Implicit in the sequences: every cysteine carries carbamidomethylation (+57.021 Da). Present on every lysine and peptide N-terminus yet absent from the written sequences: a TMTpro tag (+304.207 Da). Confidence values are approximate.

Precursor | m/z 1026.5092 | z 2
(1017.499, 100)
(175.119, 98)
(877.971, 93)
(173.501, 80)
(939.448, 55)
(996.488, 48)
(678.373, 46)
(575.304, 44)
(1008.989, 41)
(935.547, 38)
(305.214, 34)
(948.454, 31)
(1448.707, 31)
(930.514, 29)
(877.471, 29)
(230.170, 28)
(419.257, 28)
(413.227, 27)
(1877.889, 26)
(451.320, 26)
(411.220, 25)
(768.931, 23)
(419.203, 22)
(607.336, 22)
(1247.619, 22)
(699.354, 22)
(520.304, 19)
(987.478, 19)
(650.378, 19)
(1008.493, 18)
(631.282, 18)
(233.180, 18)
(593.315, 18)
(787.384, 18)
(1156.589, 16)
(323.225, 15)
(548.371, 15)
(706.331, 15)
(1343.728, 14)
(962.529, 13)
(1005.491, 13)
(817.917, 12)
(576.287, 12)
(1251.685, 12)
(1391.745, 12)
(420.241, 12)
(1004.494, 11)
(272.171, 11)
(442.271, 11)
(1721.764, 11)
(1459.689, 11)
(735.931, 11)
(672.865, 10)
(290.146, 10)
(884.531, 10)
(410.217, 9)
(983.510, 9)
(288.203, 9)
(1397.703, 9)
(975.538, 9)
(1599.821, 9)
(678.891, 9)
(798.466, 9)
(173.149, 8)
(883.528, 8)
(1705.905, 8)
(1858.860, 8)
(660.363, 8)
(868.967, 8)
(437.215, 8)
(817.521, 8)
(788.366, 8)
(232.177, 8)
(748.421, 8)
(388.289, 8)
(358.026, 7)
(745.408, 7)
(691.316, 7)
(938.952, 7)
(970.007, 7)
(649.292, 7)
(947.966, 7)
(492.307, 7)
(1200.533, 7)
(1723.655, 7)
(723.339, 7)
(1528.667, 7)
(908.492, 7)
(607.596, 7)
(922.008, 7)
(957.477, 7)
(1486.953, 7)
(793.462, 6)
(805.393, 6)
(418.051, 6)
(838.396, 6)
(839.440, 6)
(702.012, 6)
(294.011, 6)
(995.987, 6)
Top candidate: NTSAPSQQEPDRFDR
Confidence: 0.99
Modifications: only the fixed ones; Precursor error: +2.2 ppm; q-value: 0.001; From protein: Transient receptor potential cation channel subfamily V member 2 (Trpv2, Q9WUD2); Protein's organism: Rattus norvegicus; Precursor neutral mass: 2051.004 Da; Order not fixed by the main ion series: P5-E9, P10-D11
Annotated peaks:
prec-H2O++ 1017.499
y1 175.119
b14++ 939.448
b4 678.373
y4-H2O 575.304
cleaved tag 305.214
b1 419.257
b14 1877.889
y3-H2O 419.203
b3 607.336
b9 1247.619
b2 520.304
a4 650.378
int. PDRFD 631.282
y4 593.315
y6-H2O 787.384
y4-NH3 576.287
b11 1459.689
y2 290.146
b4-H2O 660.363
y3 437.215
y6-NH3 788.366
y5-NH3 691.316
a2 492.307
y12++ 723.339
y6 805.393

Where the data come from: Organism(s): Rattus norvegicus. The sample: material: whole brain. The protease here was trypsin. Recorded with HCD fragmentation (instrument: Orbitrap Fusion).